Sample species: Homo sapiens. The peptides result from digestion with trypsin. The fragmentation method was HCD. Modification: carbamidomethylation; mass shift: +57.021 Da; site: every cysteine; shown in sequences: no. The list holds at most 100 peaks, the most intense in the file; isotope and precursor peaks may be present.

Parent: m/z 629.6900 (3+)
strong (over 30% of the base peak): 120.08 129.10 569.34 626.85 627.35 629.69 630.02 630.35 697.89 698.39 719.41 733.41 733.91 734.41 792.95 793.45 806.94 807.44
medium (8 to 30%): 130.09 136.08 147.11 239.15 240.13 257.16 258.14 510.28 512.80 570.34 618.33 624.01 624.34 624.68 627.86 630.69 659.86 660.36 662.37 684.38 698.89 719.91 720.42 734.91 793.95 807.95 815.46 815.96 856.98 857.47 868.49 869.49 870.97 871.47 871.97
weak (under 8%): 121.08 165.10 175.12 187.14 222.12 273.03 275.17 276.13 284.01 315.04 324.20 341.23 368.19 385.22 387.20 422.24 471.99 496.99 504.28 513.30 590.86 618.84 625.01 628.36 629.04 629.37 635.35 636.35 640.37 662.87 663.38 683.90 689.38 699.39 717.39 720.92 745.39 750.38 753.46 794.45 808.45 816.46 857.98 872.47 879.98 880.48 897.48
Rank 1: LARLDALDRLDAAAFQK
Probability: 0.90
Competing matches: none
Explained intensity: 78%
Backbone bonds with an ion: 13 of 16
From protein: Nucleoside diphosphate-linked moiety X motif 6 (NUDT6, P53370)
Position in protein: 60-76
Species: Homo sapiens
Neutral mass: 1886.048 Da
Fragment ions:
F immonium: 120.08
F immonium iso1: 121.08
y1-H2O: 129.10
y1-NH3: 130.09
y1: 147.11
y2-H2O: 257.16
y2-NH3: 258.14
y2: 275.17
int FQ: 276.13
b3-NH3: 324.20
b3: 341.23
int RLD: 385.22
y3: 422.24
b9-NH3++: 504.28
y9++: 510.28
b9++: 512.80
b9++ iso1: 513.30
b5: 569.34
b5 iso1: 570.34
y6-NH3: 618.33
p-NH3+++: 624.01
p-NH3+++ iso1: 624.34
p-NH3+++ iso2: 624.68
p-NH3+++ iso3: 625.01
b11++: 626.85
b11++ iso1: 627.35
b11++ iso2: 627.86
b11++ iso3: 628.36
p+++: 629.69
p+++ iso1: 630.02
p+++ iso2: 630.35
p+++ iso3: 630.69
y6: 635.35
y6 iso1: 636.35
b6: 640.37
y12++: 659.86
y12++ iso1: 660.36
b12++: 662.37
b12++ iso1: 662.87
b12++ iso2: 663.38
b13-NH3++: 689.38
b13++: 697.89
b13++ iso1: 698.39
b13++ iso2: 698.89
b13++ iso3: 699.39
b14++: 733.41
b14++ iso1: 733.91
b14++ iso2: 734.41
b14++ iso3: 734.91
y7: 750.38
b7: 753.46
b15++: 806.94
b15++ iso1: 807.44
b15++ iso2: 807.95
b15++ iso3: 808.45
b8: 868.49
b8 iso1: 869.49
b16++: 870.97
b16++ iso1: 871.47
b16++ iso2: 871.97
b16++ iso3: 872.47